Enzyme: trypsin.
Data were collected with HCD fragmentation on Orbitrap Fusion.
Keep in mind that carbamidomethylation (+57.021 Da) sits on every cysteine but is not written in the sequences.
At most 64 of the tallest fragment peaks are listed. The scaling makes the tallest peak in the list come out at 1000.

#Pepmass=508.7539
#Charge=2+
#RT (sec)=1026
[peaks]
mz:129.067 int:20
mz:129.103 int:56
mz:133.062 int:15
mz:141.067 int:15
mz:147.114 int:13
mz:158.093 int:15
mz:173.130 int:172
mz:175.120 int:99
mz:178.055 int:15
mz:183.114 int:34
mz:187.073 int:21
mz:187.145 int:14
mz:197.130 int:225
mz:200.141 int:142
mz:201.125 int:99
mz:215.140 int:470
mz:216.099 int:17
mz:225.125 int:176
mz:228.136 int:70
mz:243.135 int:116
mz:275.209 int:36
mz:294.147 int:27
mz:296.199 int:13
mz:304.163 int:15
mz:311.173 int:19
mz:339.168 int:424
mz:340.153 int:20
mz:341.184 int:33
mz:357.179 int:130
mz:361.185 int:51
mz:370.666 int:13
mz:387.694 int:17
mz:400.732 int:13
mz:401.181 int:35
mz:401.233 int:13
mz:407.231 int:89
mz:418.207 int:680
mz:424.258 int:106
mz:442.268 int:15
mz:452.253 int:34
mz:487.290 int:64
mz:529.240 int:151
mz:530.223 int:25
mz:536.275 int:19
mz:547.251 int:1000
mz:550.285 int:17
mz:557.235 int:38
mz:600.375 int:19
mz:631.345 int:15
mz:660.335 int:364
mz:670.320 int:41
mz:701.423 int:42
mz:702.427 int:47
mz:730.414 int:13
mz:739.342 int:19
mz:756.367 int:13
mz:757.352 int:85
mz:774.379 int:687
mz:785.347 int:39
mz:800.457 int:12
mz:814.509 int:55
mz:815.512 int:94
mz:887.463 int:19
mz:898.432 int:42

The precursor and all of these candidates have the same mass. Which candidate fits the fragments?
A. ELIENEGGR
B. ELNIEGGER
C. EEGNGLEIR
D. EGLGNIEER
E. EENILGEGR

ELNIEGGER, choice B.

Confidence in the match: very high
Ions assigned: 158.093: y1-NH3 | 175.120: y1 | 187.073: int. EG | 200.141: int. LN-CO | 215.140: a2 | 225.125: b2-H2O | 228.136: int. LN | 243.135: b2 | 304.163: y2 | 339.168: b3-H2O | 340.153: b3-NH3 | 357.179: b3 | 361.185: y3 | 387.694: y7++ | 401.181: y4-NH3 | 418.207: y4 | 452.253: b4-H2O | 529.240: y5-H2O | 530.223: y5-NH3 | 547.251: y5 | 660.335: y6 | 756.367: y7-H2O | 757.352: y7-NH3 | 774.379: y7 | 887.463: y8
Likely co-fragmented peptide: TVITLPDKK [z=2] - 147.114: y1 | 201.125: b2 | 275.209: y2 | 487.290: y4 | 600.375: y5 | 701.423: y6 | 814.509: y7